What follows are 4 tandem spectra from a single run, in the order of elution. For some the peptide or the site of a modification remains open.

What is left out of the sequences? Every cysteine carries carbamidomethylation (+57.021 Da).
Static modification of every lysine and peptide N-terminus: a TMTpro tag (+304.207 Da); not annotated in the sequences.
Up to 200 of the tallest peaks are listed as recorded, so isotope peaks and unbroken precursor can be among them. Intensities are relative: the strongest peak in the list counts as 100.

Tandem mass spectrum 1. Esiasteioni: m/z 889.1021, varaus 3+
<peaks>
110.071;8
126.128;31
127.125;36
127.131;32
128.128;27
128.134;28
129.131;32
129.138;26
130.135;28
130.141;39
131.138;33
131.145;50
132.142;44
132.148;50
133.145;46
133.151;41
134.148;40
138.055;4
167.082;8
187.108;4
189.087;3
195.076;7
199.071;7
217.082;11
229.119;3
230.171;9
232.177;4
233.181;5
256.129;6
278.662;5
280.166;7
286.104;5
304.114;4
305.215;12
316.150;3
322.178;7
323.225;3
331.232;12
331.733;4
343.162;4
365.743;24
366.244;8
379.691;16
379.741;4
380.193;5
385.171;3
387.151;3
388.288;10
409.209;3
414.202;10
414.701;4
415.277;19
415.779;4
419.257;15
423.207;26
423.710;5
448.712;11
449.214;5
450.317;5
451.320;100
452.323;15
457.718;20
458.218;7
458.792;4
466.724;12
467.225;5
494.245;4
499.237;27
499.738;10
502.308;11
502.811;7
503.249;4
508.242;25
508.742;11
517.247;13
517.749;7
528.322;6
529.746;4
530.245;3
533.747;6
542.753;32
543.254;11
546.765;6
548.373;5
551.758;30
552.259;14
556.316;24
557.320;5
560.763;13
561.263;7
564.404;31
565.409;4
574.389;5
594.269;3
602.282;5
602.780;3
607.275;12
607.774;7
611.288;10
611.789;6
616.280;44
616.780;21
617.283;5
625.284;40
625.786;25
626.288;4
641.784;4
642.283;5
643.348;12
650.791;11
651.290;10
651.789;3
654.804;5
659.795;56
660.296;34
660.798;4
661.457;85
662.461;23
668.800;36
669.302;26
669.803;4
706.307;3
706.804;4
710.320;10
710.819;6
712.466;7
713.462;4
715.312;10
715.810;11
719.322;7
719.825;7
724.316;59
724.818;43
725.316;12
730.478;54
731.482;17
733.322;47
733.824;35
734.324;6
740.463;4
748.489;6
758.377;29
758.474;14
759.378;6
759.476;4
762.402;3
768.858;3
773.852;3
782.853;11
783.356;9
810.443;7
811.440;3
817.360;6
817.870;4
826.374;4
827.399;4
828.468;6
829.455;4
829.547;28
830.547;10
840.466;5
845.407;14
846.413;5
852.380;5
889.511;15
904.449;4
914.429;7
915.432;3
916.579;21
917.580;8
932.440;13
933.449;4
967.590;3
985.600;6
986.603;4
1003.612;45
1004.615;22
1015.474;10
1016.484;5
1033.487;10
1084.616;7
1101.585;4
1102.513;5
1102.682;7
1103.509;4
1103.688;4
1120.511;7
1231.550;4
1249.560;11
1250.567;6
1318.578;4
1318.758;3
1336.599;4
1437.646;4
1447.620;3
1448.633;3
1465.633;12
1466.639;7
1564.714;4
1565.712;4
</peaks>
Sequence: NHSDSSTSESEVSSVS(ph)PLK (confidence 99%)
Assignments: 451.320 y1, 564.404 y2, 661.457 y3, 331.232 y3++, 1101.585 y7, 419.257 b1, 556.316 b2, 278.662 b2++, 643.348 b3, 322.178 b3++, 758.377 b4, 379.691 b4++, 845.407 b5, 423.207 b5++, 932.440 b6, 466.724 b6++, 1033.487 b7, 517.247 b7++, 1120.511 b8, 560.763 b8++, 1249.560 b9, 625.284 b9++, 1336.599 b10, 668.800 b10++, 1465.633 b11, 733.322 b11++, 1564.714 b12, 782.853 b12++, 826.374 b13++, 730.478 y4-H3PO4, 810.443 y4-H2O, 365.743 y4-H3PO4++, 829.547 y5-H3PO4, 415.277 y5-H3PO4++, 916.579 y6-H3PO4, 458.792 y6-H3PO4++, 1003.612 y7-H3PO4, 502.308 y7-H3PO4++, 1102.682 y8-H3PO4, 1318.758 y10-H3PO4, 827.399 b5-H2O, 414.202 b5-H2O++, 914.429 b6-H2O, 457.718 b6-H2O++, 1015.474 b7-H2O, 508.242 b7-H2O++, 1102.513 b8-H2O, 551.758 b8-H2O++, 1231.550 b9-H2O, 616.280 b9-H2O++, 1318.578 b10-H2O, 659.795 b10-H2O++, 1447.620 b11-H2O, 724.316 b11-H2O++, 773.852 b12-H2O++, 817.360 b13-H2O++, 528.322 a2, 904.449 a6, 1437.646 a11, 187.108 internal VS, 189.087 internal ST, 199.071 internal SE-H2O, 217.082 internal SE, 229.119 internal EV, 286.104 internal SES-H2O, 304.114 internal SES, 316.150 internal SEV, 110.071 immonium H, 305.215 whole tag, 126.128 tag reporter, 127.125 tag reporter, 127.131 tag reporter, 128.128 tag reporter, 128.134 tag reporter, 129.131 tag reporter, 129.138 tag reporter, 130.135 tag reporter, 130.141 tag reporter, 131.138 tag reporter, 131.145 tag reporter, 132.142 tag reporter, 132.148 tag reporter, 133.145 tag reporter, 133.151 tag reporter, 134.148 tag reporter, 331.733 y3++ 13C, 366.244 y4-H3PO4++ 13C, 380.193 b4++ 13C, 414.701 b5-H2O++ 13C, 415.779 y5-H3PO4++ 13C, 423.710 b5++ 13C, 452.323 y1 13C, 458.218 b6-H2O++ 13C, 467.225 b6++ 13C, 502.811 y7-H3PO4++ 13C, 508.742 b7-H2O++ 13C, 517.749 b7++ 13C, 552.259 b8-H2O++ 13C, 557.320 b2 13C, 561.263 b8++ 13C, 565.409 y2 13C, 616.780 b9-H2O++ 13C, 617.283 b9-H2O++ 13C2, 625.786 b9++ 13C, 626.288 b9++ 13C2, 660.296 b10-H2O++ 13C, 660.798 b10-H2O++ 13C2, 662.461 y3 13C, 669.302 b10++ 13C, 669.803 b10++ 13C2, 724.818 b11-H2O++ 13C, 725.316 b11-H2O++ 13C2, 731.482 y4-H3PO4 13C, 733.824 b11++ 13C, 734.324 b11++ 13C2, 759.378 b4 13C, 783.356 b12++ 13C, 811.440 y4-H2O 13C, 830.547 y5-H3PO4 13C, 846.413 b5 13C, 915.432 b6-H2O 13C, 917.580 y6-H3PO4 13C, 933.449 b6 13C, 1004.615 y7-H3PO4 13C, 1016.484 b7-H2O 13C, 1103.509 b8-H2O 13C, 1103.688 y8-H3PO4 13C, 1250.567 b9 13C, 1448.633 b11-H2O 13C, 1466.639 b11 13C, 1565.712 b12 13C

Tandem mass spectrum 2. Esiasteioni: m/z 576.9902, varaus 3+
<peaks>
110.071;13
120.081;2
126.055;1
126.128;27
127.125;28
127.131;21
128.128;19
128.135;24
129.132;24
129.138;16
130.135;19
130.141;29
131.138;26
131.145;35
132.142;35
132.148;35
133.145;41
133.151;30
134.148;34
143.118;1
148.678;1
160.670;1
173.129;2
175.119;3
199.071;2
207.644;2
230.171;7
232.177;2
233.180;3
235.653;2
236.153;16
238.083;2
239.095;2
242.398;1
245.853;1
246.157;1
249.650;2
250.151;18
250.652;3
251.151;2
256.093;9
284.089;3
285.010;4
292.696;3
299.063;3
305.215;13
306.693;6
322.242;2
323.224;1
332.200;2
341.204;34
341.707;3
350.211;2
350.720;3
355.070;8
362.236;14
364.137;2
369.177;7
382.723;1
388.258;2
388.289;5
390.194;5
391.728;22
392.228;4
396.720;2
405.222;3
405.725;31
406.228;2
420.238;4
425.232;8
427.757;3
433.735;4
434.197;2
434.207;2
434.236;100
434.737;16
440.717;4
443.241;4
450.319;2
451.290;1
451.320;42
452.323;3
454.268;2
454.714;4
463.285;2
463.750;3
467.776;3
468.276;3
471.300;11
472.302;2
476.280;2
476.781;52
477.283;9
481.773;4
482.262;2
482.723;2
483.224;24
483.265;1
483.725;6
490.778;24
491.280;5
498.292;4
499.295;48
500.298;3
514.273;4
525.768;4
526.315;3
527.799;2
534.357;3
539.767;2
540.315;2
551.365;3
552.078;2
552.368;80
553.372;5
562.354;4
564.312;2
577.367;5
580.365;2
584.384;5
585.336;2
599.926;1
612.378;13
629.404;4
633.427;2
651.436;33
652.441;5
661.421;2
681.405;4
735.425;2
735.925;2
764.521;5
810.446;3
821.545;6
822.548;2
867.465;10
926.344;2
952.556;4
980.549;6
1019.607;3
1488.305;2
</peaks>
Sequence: GHLS(ph)EGLVTK (confidence 99%)
Assignments: 451.320 y1, 552.368 y2, 651.436 y3, 764.521 y4, 821.545 y5, 362.236 b1, 499.295 b2, 250.151 b2++, 612.378 b3, 306.693 b3++, 390.194 b4++, 454.714 b5++, 483.224 b6++, 539.767 b7++, 534.357 y2-H2O, 633.427 y3-H2O, 1019.607 y7-H3PO4, 681.405 b4-H3PO4, 341.204 b4-H3PO4++, 810.446 b5-H3PO4, 405.725 b5-H3PO4++, 867.465 b6-H3PO4, 434.236 b6-H3PO4++, 980.549 b7-H3PO4, 490.778 b7-H3PO4++, 540.315 b8-H3PO4++, 471.300 a2, 584.384 a3, 251.151 internal HL, 110.071 immonium H, 305.215 whole tag, 126.128 tag reporter, 127.125 tag reporter, 127.131 tag reporter, 128.128 tag reporter, 128.135 tag reporter, 129.132 tag reporter, 129.138 tag reporter, 130.135 tag reporter, 130.141 tag reporter, 131.138 tag reporter, 131.145 tag reporter, 132.142 tag reporter, 132.148 tag reporter, 133.145 tag reporter, 133.151 tag reporter, 134.148 tag reporter, 250.652 b2++ 13C, 341.707 b4-H3PO4++ 13C, 406.228 b5-H3PO4++ 13C, 434.737 b6-H3PO4++ 13C, 452.323 y1 13C, 472.302 a2 13C, 483.725 b6++ 13C, 491.280 b7-H3PO4++ 13C, 500.298 b2 13C, 553.372 y2 13C, 652.441 y3 13C, 822.548 y5 13C

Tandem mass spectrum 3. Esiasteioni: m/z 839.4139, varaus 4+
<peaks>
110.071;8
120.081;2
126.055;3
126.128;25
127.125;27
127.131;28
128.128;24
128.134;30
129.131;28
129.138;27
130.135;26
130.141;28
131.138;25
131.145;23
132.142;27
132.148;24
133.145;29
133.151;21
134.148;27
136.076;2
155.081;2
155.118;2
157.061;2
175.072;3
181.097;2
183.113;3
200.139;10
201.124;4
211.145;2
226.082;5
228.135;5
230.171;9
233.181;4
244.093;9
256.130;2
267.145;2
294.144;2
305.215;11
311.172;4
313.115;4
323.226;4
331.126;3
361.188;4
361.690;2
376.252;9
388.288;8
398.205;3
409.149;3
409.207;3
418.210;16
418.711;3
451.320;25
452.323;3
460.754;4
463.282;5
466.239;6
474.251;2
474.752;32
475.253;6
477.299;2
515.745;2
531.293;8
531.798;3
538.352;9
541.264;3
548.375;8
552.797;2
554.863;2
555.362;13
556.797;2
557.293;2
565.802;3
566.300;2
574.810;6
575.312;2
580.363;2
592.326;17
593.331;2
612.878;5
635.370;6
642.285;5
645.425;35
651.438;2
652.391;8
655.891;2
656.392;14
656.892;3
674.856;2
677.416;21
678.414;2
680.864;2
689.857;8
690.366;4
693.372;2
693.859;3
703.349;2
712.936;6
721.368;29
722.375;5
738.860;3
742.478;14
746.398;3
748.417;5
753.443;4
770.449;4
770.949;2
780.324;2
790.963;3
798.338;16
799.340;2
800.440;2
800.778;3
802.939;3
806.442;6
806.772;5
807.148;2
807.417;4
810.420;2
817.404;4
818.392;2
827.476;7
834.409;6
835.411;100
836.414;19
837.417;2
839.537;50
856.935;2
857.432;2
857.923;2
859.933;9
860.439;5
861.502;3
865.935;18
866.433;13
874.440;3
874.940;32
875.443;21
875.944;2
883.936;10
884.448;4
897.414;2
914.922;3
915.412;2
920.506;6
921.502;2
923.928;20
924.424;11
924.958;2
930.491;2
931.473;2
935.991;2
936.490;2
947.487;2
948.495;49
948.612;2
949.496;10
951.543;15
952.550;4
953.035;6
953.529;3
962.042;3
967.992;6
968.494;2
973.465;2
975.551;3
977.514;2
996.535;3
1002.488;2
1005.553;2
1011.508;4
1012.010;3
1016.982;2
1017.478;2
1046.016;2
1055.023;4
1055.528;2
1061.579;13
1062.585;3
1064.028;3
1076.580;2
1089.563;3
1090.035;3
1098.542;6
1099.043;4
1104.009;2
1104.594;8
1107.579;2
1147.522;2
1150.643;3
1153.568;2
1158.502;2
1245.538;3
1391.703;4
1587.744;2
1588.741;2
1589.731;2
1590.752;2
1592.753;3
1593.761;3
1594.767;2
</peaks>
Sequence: ASEENLLSSSSVPSADRDSS(ph)PTTNSK (confidence 75%); else ASEENLLSSSSVPSADRDS(ph)SPTTNSK (confidence 15%); else ASEENLLSSSSVPS(ph)ADRDSSPTTNSK (confidence 5%)
The doubt is over which residue is modified.
Assignments (best match): 451.320 y1, 538.352 y2, 652.391 y3, 753.443 y4, 951.543 y6, 738.860 y10++, 923.928 y14++, 973.465 y15++, 1016.982 y16++, 1104.009 y18++, 1147.522 y19++, 376.252 b1, 463.282 b2, 592.326 b3, 721.368 b4, 835.411 b5, 948.495 b6, 1061.579 b7, 635.370 y3-NH3, 874.940 y14-H3PO4++, 914.922 y14-H2O++, 915.412 y14-NH3++, 967.992 y16-H3PO4++, 1011.508 y17-H3PO4++, 1055.023 y18-H3PO4++, 1098.542 y19-H3PO4++, 817.404 b5-H2O, 818.392 b5-NH3, 930.491 b6-H2O, 931.473 b6-NH3, 1391.703 b11-H2O, 693.372 a4, 807.417 a5, 920.506 a6, 157.061 internal SS-H2O, 175.072 internal SS, 183.113 internal LS-H2O, 200.139 internal NL-CO, 201.124 internal LS, 226.082 internal EN-H2O, 228.135 internal NL, 244.093 internal EN, 256.130 internal PSA, 642.285 internal PSADRD, 305.215 whole tag, 126.128 tag reporter, 127.125 tag reporter, 127.131 tag reporter, 128.128 tag reporter, 128.134 tag reporter, 129.131 tag reporter, 129.138 tag reporter, 130.135 tag reporter, 130.141 tag reporter, 131.138 tag reporter, 131.145 tag reporter, 132.142 tag reporter, 132.148 tag reporter, 133.145 tag reporter, 133.151 tag reporter, 134.148 tag reporter, 452.323 y1 13C, 593.331 b3 13C, 722.375 b4 13C, 836.414 b5 13C, 837.417 b5 13C2, 875.443 y14-H3PO4++ 13C, 875.944 y14-H3PO4++ 13C2, 921.502 a6 13C, 924.424 y14++ 13C, 949.496 b6 13C, 952.550 y6 13C, 968.494 y16-H3PO4++ 13C, 1012.010 y17-H3PO4++ 13C, 1017.478 y16++ 13C, 1055.528 y18-H3PO4++ 13C, 1062.585 b7 13C, 1099.043 y19-H3PO4++ 13C

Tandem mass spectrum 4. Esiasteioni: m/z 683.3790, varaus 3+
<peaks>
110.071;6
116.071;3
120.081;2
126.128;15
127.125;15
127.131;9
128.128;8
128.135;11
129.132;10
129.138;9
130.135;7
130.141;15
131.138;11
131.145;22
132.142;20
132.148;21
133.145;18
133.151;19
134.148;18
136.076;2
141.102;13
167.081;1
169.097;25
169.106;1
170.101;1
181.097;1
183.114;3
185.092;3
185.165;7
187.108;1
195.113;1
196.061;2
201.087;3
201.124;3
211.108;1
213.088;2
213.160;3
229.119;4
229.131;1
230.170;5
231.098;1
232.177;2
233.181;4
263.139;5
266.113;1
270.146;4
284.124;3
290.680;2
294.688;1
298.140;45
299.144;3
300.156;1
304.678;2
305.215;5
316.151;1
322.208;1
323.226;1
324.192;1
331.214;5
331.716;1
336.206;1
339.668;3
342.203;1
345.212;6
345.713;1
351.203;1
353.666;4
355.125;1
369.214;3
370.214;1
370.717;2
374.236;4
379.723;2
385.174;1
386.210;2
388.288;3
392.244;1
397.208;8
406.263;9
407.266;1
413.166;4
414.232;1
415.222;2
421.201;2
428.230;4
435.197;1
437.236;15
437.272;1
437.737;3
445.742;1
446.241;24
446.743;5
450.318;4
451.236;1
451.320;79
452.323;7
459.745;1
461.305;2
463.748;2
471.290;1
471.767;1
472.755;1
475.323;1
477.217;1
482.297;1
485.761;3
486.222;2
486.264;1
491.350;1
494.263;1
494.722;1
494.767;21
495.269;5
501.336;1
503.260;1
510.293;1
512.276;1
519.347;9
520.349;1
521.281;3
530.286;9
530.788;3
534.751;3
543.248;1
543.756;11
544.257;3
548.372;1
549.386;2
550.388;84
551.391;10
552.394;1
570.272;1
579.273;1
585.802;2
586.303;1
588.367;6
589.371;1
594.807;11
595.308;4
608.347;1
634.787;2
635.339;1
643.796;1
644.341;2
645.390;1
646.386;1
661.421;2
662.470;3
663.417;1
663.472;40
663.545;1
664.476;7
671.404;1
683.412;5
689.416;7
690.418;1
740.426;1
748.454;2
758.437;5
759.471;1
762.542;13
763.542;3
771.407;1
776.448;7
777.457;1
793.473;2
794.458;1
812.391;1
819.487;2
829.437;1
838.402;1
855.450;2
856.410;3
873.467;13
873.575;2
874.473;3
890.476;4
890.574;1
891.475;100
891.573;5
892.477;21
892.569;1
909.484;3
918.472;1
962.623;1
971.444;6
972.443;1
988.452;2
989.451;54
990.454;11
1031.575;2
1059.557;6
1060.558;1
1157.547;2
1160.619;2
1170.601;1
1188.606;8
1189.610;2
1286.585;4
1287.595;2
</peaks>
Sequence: TIS(ph)TSDPAEVLVK (confidence 90%); else TIST(ph)SDPAEVLVK (confidence 10%)
The doubt is over which residue is modified.
Assignments (best match): 451.320 y1, 550.388 y2, 663.472 y3, 762.542 y4, 962.623 y6, 406.263 b1, 519.347 b2, 989.451 b6, 1157.547 b8, 1286.585 b9, 873.575 y5-H2O, 501.336 b2-H2O, 588.367 b3-H3PO4, 689.416 b4-H3PO4, 776.448 b5-H3PO4, 856.410 b5-H2O, 891.475 b6-H3PO4, 971.444 b6-H2O, 1059.557 b8-H3PO4, 1188.606 b9-H3PO4, 491.350 a2, 141.102 internal PA-CO, 169.097 internal PA, 185.092 internal DP-CO, 185.165 internal VL-CO, 201.087 internal AE, 201.124 internal EV-CO, 211.108 internal EV-H2O, 213.088 internal DP, 213.160 internal VL, 229.119 internal EV, 284.124 internal DPA, 298.140 internal PAE, 300.156 internal AEV, 324.192 internal EVL-H2O, 342.203 internal EVL, 397.208 internal PAEV, 413.166 internal DPAE, 510.293 internal PAEVL, 305.215 whole tag, 126.128 tag reporter, 127.125 tag reporter, 127.131 tag reporter, 128.128 tag reporter, 128.135 tag reporter, 129.132 tag reporter, 129.138 tag reporter, 130.135 tag reporter, 130.141 tag reporter, 131.138 tag reporter, 131.145 tag reporter, 132.142 tag reporter, 132.148 tag reporter, 133.145 tag reporter, 133.151 tag reporter, 134.148 tag reporter, 170.101 internal PA 13C, 299.144 internal PAE 13C, 407.266 b1 13C, 452.323 y1 13C, 520.349 b2 13C, 551.391 y2 13C, 552.394 y2 13C2, 589.371 b3-H3PO4 13C, 664.476 y3 13C, 690.418 b4-H3PO4 13C, 763.542 y4 13C, 777.457 b5-H3PO4 13C, 892.477 b6-H3PO4 13C, 972.443 b6-H2O 13C, 990.454 b6 13C, 1060.558 b8-H3PO4 13C, 1189.610 b9-H3PO4 13C, 1287.595 b9 13C

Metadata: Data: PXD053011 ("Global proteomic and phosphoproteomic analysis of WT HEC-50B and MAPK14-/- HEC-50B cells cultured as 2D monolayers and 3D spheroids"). Species sampled: Homo sapiens. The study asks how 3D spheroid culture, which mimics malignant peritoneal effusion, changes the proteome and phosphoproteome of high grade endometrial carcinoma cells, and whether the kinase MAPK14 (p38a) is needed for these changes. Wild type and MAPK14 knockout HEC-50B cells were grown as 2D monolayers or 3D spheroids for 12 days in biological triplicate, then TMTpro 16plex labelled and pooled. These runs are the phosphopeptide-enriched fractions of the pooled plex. The sample: strain: HEC-50B; material: cells; time: 12 days culture; extract: phosphopeptides (Fe-NTA enrichment); mixed conditions: wild type and MAPK14 knockout, 2D monolayer and 3D spheroid; fraction: 4. The proteins had been digested by trypsin. Run on Orbitrap Exploris 480, fragmented with HCD.